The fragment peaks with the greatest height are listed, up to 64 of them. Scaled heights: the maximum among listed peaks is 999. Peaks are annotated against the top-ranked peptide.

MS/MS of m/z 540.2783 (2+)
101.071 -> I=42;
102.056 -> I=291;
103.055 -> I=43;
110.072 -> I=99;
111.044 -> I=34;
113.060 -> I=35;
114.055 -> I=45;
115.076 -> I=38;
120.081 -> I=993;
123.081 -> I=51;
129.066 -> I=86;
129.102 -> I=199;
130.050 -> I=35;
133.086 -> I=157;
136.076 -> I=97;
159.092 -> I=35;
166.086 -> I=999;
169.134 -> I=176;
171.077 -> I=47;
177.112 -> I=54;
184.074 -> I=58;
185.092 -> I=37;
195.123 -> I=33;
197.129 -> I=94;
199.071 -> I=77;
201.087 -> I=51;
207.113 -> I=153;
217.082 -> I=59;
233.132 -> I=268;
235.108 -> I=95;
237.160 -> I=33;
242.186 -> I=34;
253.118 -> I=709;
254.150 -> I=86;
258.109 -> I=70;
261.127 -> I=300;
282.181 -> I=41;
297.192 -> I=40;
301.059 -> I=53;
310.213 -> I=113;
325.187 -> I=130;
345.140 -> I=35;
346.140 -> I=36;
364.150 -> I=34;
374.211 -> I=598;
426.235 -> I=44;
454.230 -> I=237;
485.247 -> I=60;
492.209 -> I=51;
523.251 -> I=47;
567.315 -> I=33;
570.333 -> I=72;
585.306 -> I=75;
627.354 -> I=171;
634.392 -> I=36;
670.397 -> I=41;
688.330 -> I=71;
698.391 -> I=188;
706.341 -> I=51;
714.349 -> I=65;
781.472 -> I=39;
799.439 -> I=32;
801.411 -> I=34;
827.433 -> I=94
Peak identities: y1+ = 166.09; Imm-F = 120.08; y2+ = 253.12; b3+ = 374.21; b2+ = 261.13; Imm-E = 102.06; a2+ = 233.13; internal-PVGAE = 454.23; b7+ = 698.39; b6+ = 627.35; internal-PVGA = 325.19; b3-CH4SO+ = 310.21; y2-H2O+ = 235.11; b8+ = 827.43; b2-CH4SO+ = 197.13; internal-GA = 129.07; internal-PVG = 254.15; internal-ES-H2O = 199.07; b5+ = 570.33; y7-H2O+ = 688.33; internal-GAE = 258.11; internal-ES = 217.08; y5-H2O+ = 492.21; y7+ = 706.34; internal-AE = 201.09; internal-GA-CO = 101.07; a7+ = 670.40; b7-CH4SO+ = 634.39; internal-GAES = 345.14; y3-H2O+ = 364.15; y8-H2O+ = 801.41; a8+ = 799.44
Plausible peptides:
1) M[Oxidation]ILPVGAESF (confidence 99%)
PTMs: oxidation on M1 | Formula: C49H78N10O15S | Mass error: +4.8 ppm | Explained intensity: 75% | Backbone bonds with an ion: 7 of 9 | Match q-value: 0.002 | Species: Mus musculus | Precursor neutral mass: 1078.542 Da | Order taken from the database: M1-I2, P4-V5

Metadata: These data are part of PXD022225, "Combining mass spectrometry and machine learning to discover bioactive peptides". Sample origin: Mus musculus. Experimental condition: material: brain; strain: C57BL/KS; genotype: Lepr db/+; health: lean control; time: age 15 weeks. Measurement was carried out with no protease digestion. Ion dissociation was performed by HCD.